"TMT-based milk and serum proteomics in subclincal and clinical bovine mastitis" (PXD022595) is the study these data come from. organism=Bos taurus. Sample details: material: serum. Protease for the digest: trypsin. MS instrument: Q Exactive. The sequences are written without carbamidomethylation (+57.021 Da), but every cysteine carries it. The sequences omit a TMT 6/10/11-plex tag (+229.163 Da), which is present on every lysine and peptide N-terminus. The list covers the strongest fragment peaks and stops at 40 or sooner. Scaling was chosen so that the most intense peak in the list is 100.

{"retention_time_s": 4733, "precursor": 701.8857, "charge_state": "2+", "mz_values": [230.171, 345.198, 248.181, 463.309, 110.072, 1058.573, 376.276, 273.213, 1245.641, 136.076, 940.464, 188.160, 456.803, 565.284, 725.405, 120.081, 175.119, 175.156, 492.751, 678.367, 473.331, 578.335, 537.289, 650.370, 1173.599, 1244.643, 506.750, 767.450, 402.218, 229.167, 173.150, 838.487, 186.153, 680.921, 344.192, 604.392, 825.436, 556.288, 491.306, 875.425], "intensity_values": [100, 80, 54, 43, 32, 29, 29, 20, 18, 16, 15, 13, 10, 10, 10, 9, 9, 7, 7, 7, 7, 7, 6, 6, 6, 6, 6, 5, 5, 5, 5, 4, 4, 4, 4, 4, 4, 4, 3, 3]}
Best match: N(deam)GYIFDSK (99%)
Calculated monoisotopic mass: 1401.7546 Da
Precursor mass error: +1.6 ppm
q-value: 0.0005
From protein: Coagulation factor XIII B chain (F13B, Q2TBQ1)
Measured neutral mass: 1401.757 Da
What each peak is: y1 (376.276), y2 (463.309), y3 (578.335), y4 (725.405), y5 (838.487), y7 (1058.573), b1 (345.198), b2 (402.218), b3 (565.284), b4 (678.367), b5 (825.436), b6 (940.464), a3 (537.289), a4 (650.370), immonium F (120.081), immonium Y (136.076), cleaved tag (230.171)